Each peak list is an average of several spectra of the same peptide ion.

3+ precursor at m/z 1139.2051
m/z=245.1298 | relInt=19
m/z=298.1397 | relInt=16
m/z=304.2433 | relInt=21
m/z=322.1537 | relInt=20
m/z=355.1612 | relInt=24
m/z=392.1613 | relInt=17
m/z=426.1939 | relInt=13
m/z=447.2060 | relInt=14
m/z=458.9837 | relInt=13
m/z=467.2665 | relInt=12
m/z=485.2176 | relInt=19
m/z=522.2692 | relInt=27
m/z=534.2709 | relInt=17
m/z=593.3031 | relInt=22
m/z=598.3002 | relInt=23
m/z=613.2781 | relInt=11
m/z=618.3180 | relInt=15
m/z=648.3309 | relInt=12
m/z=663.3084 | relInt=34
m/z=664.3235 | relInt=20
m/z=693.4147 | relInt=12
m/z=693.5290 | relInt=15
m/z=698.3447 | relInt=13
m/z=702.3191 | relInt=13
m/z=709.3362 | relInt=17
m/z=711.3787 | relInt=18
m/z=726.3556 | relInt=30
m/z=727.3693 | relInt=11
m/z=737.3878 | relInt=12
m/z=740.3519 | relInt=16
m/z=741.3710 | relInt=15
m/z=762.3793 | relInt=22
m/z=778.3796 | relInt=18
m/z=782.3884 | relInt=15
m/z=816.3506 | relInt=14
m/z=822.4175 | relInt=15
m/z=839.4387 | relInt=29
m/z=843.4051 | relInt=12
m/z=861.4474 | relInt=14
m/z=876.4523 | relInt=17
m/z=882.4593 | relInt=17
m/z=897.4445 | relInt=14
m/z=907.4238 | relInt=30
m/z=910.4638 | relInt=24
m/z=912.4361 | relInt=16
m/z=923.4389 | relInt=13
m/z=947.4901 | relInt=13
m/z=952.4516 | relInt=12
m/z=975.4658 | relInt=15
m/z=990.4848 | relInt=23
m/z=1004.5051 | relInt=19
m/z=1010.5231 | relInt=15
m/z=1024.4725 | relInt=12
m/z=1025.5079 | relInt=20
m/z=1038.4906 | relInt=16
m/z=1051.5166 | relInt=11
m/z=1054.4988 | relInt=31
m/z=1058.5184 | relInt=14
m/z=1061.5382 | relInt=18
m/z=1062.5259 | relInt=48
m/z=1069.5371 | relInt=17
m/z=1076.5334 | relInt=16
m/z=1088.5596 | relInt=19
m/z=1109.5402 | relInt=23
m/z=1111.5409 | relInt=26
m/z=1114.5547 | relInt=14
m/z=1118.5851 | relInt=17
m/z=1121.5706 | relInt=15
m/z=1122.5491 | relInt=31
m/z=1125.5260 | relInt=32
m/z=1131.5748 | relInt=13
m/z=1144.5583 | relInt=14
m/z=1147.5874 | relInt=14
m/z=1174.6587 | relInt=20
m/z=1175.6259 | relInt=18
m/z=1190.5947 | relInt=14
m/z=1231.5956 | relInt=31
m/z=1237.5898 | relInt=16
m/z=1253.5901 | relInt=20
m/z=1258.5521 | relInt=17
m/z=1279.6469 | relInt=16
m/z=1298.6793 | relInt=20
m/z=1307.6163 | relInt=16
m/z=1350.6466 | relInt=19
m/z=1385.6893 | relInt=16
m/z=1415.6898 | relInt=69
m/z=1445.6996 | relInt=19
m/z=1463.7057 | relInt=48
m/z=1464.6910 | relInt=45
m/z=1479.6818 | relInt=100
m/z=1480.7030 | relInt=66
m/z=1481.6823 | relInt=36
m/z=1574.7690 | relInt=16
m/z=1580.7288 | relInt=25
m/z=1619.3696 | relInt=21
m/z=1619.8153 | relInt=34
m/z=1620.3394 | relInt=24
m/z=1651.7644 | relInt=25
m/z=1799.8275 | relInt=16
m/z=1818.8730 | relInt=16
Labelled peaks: 322.1537 = y2, 355.1612 = internal PEQ, 392.1613 = internal PFM(+15.99), 426.1939 = internal PEQA, 522.2692 = y4, 593.3031 = y5, 709.3362 = b7-H2O, 740.3519 = y13++, 778.3796 = y7, 822.4175 = b8-H2O, 907.4238 = y8, 990.4848 = y9-CH4SO, 1054.4988 = y9, 1061.5382 = y10-CH4SO, 1121.5706 = b11-H2O, 1122.5491 = b11-NH3, 1125.5260 = y10, 1253.5901 = y11, 1415.6898 = y13-CH4SO, 1479.6818 = y13, 1480.7030 = y13 iso1, 1481.6823 = y13 iso2, 1580.7288 = y14, 1651.7644 = y15
Rank 1: GAPN(+0.98)C(+57.02)LLLADLPFM(+15.99)AYATPEQAFENAATVM(+15.99)R
Est. probability: 0.90
Lower-ranked matches: none
Mods: deamidation on N4, carbamidomethylation on C5, oxidation on M14 and oxidation on M30 | Chemical formula: C150H231N37O48S3 | Intensity explained: 34% | Protein match: 3-methyl-2-oxobutanoate hydroxymethyltransferase (panB, P31057) | Protein's organism: Escherichia coli | Order taken from the database: G1-Y16, P19-E20, N25-A26, T28-V29, M30-R31

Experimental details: Sample origin: Escherichia coli. The data were collected using HCD fragmentation.